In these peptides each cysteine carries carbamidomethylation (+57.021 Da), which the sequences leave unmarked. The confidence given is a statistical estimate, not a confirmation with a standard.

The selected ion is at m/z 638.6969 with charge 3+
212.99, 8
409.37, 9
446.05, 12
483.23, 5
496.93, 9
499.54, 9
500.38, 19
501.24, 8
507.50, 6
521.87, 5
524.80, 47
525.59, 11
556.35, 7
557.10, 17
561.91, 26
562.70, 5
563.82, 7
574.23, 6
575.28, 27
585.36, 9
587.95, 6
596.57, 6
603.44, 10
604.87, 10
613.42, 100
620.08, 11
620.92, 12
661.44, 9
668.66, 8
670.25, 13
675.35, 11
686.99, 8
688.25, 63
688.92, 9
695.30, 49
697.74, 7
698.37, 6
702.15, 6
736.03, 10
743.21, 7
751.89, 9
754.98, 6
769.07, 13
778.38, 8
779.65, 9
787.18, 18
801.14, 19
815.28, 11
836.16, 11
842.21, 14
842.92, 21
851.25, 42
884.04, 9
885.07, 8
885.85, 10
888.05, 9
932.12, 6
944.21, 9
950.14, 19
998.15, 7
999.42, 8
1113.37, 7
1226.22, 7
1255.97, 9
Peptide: IVQALPTINYLIENNAK
Certainty: very strong
Other contenders: none close
Modifications: none; Monoisotopic mass: 1913.0622 Da; Precursor mass error: +3.5 ppm; Intensity explained: 47%; Cleavages seen: 9 of 16; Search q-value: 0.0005; Source protein: Phosphoglycerate kinase (pgk, A0A2T5IN96); Protein positions: 37-53; Organism: Trichococcus patagoniensis; Precursor neutral mass: 1913.069 Da
Identified fragments:
| m/z | ion |
|---|---|
| 212.99 | b2 |
| 446.05 | y4 |
| 557.10 | b10++ or y5-H2O |
| 575.28 | y5 |
| 604.87 | b11-H2O++ |
| 613.42 | b11++ |
| 661.44 | b12-H2O++ |
| 670.25 | b12++ or y6-H2O |
| 688.25 | y6 |
| 695.30 | y12++ |
| 751.89 | y13++ |
| 778.38 | y14-H2O++ |
| 787.18 | y14++ |
| 801.14 | y7 |
| 836.16 | b8 |
| 851.25 | y15++ |
| 1113.37 | b10 |

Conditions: Sample species: Trichococcus patagoniensis. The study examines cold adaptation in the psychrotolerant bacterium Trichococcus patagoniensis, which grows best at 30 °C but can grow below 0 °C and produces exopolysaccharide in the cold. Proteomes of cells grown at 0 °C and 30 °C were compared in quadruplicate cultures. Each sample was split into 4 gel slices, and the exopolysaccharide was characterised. Peptides were produced with trypsin as the protease. Instrument: LTQ Orbitrap; fragmentation: CID. Fragment tolerance: 0.5 m/z.